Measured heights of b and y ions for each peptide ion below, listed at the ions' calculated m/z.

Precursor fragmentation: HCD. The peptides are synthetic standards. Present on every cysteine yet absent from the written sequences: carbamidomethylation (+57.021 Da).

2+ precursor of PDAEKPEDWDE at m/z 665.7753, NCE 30
148.06(999) y1
213.09(699) b2
263.09(979) y2
284.12(480) b3
413.17(599) b4
441.70(140) b8(2+)
449.17(130) y3
534.74(380) b9(2+)
541.26(230) b5
592.25(539) b10(2+)
767.36(260) b7
790.29(480) y6
882.38(420) b8
918.38(280) y7
1047.43(220) y8
1068.46(370) b9
1118.46(370) y9
1183.49(160) b10
1233.49(150) y10

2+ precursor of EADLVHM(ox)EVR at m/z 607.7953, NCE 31
175.12(220) y1
201.09(70) b2
274.19(450) y2
316.11(539) b3
344.17(330) y5(2+)
393.70(180) y6(2+)
403.23(130) y3
429.20(250) b4
450.24(170) y7(2+)
507.76(220) y8(2+)
528.27(70) b5
543.27(150) y9(2+)
550.27(280) y4
665.33(100) b6
687.32(999) y5
786.39(430) y6
812.36(30) b7
899.48(80) y7
941.40(80) b8
1014.50(140) y8
1040.47(30) b9
1085.54(20) y9

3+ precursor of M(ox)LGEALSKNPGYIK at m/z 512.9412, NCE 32
147.11(360) y1
260.20(200) y2
261.13(160) b2
289.17(200) y5(2+)
318.15(180) b3
346.19(50) y6(2+)
410.24(60) y7(2+)
423.26(30) y3
447.19(20) b4
453.76(150) y8(2+)
480.28(120) y4
510.30(170) y9(2+)
545.82(260) y10(2+)
577.33(999) y5
610.34(80) y11(2+)
631.31(20) b6
638.85(789) y12(2+)
691.38(519) y6
695.39(290) y13(2+)
819.47(110) y7
906.50(370) y8
1019.59(70) y9
1090.63(50) y10

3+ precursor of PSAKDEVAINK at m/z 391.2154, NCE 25
131.08(41) y2(2+)
147.11(268) y1
185.09(124) b2
192.62(21) b4(2+)
223.14(51) y4(2+)
250.13(196) b5(2+)
256.13(51) b3
261.16(577) y2
272.68(41) y5(2+)
314.65(185) b6(2+)
364.18(237) b7(2+)
374.24(278) y3
384.22(62) b4
399.70(185) b8(2+)
445.28(783) y4
456.25(51) b9(2+)
458.76(237) y8(2+)
494.28(216) y9(2+)
499.25(41) b5
513.27(21) b10(2+)
537.79(999) y10(2+)
544.35(165) y5
628.29(93) b6
673.39(51) y6
727.36(31) b7
788.41(124) y7
798.40(144) b8
911.48(21) b9
916.51(21) y8

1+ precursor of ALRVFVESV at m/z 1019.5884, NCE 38
118.09(62) y1
185.13(812) b2
205.12(83) y2
341.23(999) b3
440.30(104) b4
587.37(166) b5
815.48(458) b7
835.47(104) y7
902.51(208) b8

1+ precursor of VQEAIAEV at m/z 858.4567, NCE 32
228.13(859) b2
247.13(30) y2
318.17(60) y3
357.18(729) b3
428.21(999) b4
541.30(170) b5
612.34(90) b6
741.38(40) b7
759.39(30) y7

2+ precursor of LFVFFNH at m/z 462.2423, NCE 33
156.08(999) y1
261.16(869) b2
270.12(869) y2
360.23(40) b3
417.19(619) y3
564.26(899) y4
663.32(789) y5
810.39(240) y6

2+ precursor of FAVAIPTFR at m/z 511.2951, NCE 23
175.12(20) y1
219.11(430) b2
317.19(30) y5(2+)
318.18(210) b3
389.22(280) b4
402.24(100) y7(2+)
502.30(240) b5
520.29(999) y4
633.37(310) y5
704.41(589) y6
803.48(470) y7
874.51(70) y8

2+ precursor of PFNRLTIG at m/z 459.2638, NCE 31
189.12(232) y2
245.13(145) b2
258.14(29) b4(2+)
314.68(188) b5(2+)
365.21(854) b6(2+)
421.75(130) b7(2+)
515.27(101) b4
559.36(72) y5
628.36(116) b5
673.40(840) y6
729.40(796) b6
820.47(999) y7

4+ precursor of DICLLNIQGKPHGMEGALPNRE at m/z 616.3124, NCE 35
148.06(100) y1
229.12(140) b2
258.13(350) y4(2+)
304.16(20) y2
314.67(30) y5(2+)
389.15(200) b3
418.20(80) y3
502.23(100) b4
515.26(999) y4
578.31(30) b10(2+)
578.63(20) y16(3+)
605.79(20) y11(2+)
615.32(50) b5
628.34(60) y5
654.31(90) y12(2+)
692.03(20) y19(3+)
699.38(20) y6
718.36(20) y13(2+)
723.88(20) b13(2+)
729.36(30) b6
745.38(80) y20(3+)
746.87(100) y14(2+)
756.40(60) y7
789.40(10) b14(2+)
810.90(60) y15(2+)
842.44(20) b7
867.44(60) y16(2+)
882.43(50) b16(2+)
885.44(30) y8
917.95(50) b17(2+)
924.46(90) y17(2+)
981.00(70) y18(2+)
1073.50(30) y10